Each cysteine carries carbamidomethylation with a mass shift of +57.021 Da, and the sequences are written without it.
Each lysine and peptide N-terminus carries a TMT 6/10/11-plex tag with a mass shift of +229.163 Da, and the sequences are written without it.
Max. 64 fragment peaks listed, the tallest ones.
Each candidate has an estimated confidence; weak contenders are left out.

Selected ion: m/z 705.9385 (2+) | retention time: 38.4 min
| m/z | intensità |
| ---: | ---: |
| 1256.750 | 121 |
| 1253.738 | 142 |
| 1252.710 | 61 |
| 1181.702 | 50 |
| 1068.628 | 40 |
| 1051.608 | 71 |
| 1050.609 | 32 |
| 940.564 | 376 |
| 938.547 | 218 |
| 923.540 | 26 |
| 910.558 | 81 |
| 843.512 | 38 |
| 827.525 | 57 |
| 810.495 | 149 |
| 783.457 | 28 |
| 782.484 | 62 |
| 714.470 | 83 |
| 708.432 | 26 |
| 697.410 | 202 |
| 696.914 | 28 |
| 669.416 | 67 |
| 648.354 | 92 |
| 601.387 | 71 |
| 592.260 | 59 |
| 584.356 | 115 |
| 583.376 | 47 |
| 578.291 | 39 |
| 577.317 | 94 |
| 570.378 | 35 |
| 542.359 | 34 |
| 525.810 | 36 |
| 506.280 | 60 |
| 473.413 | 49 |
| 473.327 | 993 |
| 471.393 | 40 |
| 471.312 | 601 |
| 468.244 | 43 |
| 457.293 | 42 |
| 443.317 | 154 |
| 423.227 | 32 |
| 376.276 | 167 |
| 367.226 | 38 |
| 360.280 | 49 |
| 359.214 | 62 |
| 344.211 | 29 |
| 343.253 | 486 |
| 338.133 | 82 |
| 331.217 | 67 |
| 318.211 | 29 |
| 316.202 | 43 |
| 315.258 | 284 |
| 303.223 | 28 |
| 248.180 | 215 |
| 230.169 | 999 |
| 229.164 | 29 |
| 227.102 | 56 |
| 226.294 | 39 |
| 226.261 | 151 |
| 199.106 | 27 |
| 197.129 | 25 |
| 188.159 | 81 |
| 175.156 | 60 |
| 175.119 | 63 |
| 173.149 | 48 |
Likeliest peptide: LQPELQPK - high
Elemental formula: C59[13C]8H113N13[15N]2O17
Mass error: -1.7 ppm
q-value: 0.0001
Protein match: Protein timeless homolog (TIMELESS, Q9UNS1)
Protein positions: 1107-1114
Protein's organism: Homo sapiens
Order taken from the database: none
What each peak is: 376.276 (y_1 +K) | 473.327 (y_2 +P) | 601.387 (y_3 +Q) | 714.470 (y_4 +L) | 843.512 (y_5 +E) | 940.564 (y_6 +P) | 1068.628 (y_7 +Q) | 343.253 (b_1 +L) | 471.312 (b_2 +Q) | 697.410 (b_4 +PE) | 810.495 (b_5 +L) | 938.547 (b_6 +Q) | 583.376 (y_3-H2O) | 584.356 (y_3-NH3) | 923.540 (y_6-NH3) | 1050.609 (y_7-H2O) | 525.810 (y_7-H2O 2+) | 315.258 (a_1) | 443.317 (a_2) | 669.416 (a_4) | 910.558 (a_6) | 199.106 (int PE-CO) | 227.102 (int PE) | 468.244 (int QPEL) | 230.169 (intact tag)

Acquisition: The sample material stems from Homo sapiens. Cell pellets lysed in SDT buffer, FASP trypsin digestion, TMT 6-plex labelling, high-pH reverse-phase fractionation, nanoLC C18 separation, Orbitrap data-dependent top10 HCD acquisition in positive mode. Recorded for this sample: strain: SaOS-2; material: osteosarcoma cells; tmt mix: MST4 overexpression and empty vector control, three replicates each. The peptides come from proteins digested with trypsin. Instrument: Orbitrap Fusion, HCD.